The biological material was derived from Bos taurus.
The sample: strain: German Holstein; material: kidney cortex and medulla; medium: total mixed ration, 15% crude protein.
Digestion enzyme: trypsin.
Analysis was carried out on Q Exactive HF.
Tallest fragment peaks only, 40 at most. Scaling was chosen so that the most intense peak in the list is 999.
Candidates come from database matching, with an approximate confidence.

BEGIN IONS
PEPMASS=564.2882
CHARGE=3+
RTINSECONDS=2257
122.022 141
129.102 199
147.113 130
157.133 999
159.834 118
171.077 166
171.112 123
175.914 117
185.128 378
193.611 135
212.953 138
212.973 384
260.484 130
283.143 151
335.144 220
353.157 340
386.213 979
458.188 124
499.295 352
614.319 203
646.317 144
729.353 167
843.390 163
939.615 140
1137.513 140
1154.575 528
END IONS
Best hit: ALSQHPTINDDLPNR
Match confidence: firm
Runners-up: none close
Formula: C71H115N23O25
Calculated monoisotopic mass: 1689.8434 Da
Error: -0.4 ppm
Explained intensity: 70%
Bond coverage: 8 of 14
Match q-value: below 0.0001
Protein's organism: Bos taurus
Observed mass: 1689.843 Da
Ions assigned:
a2	157.133
b2	185.128
y3 2+	193.611
internal-SQH-H2O	335.144
internal-SQH	353.157
y3	386.213
internal-INDD	458.188
y4	499.295
y5	614.319
y11 2+	646.317
y6	729.353
y7	843.390
y10	1154.575